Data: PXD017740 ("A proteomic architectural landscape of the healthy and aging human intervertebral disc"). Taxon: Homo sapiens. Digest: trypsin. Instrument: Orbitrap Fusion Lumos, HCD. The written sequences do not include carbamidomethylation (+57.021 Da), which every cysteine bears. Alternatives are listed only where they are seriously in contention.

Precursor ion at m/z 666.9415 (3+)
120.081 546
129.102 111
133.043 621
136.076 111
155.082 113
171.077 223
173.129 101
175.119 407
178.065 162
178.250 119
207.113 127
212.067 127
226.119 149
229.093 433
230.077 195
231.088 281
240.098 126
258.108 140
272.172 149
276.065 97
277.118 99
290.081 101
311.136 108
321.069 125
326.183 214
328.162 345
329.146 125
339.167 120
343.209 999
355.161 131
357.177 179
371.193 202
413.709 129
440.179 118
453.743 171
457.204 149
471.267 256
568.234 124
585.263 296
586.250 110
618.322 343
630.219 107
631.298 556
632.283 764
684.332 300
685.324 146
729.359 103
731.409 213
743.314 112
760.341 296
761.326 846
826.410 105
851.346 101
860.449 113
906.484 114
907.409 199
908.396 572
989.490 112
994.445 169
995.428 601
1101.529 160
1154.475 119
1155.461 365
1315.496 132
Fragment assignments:
175.119: y1 +R
343.209: y3 +PA
632.283: y5 +CQ(deam)
761.326: y6 +E
908.396: y7 +F
995.428: y8 +S
1155.461: y9 +C
1315.496: y10 +C
229.093: b2 +NN
328.162: b3 +V
457.204: b4 +E
585.263: b5 +Q
684.332: b6 +V
326.183: y3-NH3
743.314: y6-H2O
212.067: b2-NH3
311.136: b3-NH3
440.179: b4-NH3
568.234: b5-NH3
240.098: internal EQ-H2O
258.108: internal EQ
277.118: internal FE
290.081: internal EC
321.069: internal CC
339.167: internal VEQ-H2O
357.177: internal VEQ
120.081: F immonium
133.043: C(cam) immonium
Matches:
1. NNVEQVCCSFECQ(deam)PAR (confidence 60%)
Measured neutral mass: 1997.803 Da